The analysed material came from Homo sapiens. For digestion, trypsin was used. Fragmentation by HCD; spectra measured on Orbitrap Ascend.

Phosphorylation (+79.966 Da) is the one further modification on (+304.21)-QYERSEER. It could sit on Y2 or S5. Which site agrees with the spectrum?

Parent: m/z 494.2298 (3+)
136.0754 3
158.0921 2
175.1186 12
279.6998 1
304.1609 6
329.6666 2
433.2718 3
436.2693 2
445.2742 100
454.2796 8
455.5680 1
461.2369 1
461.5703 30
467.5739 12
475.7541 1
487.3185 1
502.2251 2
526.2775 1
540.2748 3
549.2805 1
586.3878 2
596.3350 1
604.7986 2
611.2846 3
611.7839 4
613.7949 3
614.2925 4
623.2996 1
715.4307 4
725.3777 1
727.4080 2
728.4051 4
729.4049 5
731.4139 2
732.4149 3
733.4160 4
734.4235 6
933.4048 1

b2 at 596.3350 and b3 at 725.3777 can be explained by S5 but not by Y2. It sits on S5: (+304.21)-QYERS(+79.97)EER.

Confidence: 99%
Fragment ions:
imm(Y)	136.0754
y1-NH3	158.0921
y1	175.1186
y2	304.1609
y5-H3PO4^2+	329.6666
b1	433.2718
parent-H3PO4^3+	461.5703
b5-H3PO4^2+	475.7541
y4-H3PO4	502.2251
b6-H3PO4^2+	540.2748
b2	596.3350
b7-H3PO4^2+	604.7986
b3	725.3777